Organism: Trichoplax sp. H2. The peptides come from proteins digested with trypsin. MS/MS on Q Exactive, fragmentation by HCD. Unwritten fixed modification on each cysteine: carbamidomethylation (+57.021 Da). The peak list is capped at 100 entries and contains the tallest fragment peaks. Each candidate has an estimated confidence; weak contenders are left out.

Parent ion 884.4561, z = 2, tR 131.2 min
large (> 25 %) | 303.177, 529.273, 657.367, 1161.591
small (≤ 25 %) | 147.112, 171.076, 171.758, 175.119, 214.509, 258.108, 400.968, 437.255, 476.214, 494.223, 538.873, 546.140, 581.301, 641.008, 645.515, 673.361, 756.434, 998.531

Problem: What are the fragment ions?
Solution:
175.119: y1
303.177: y2
529.273: y4
657.367: y5
756.434: y6
998.531: y8
1161.591: y9
581.301: y9++
673.361: y11++
494.223: b5
171.076: b2-H2O
258.108: b3-H2O
476.214: b5-H2O

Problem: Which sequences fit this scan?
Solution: TSSFAIYNQVKPEQR
Estimated confidence: 99%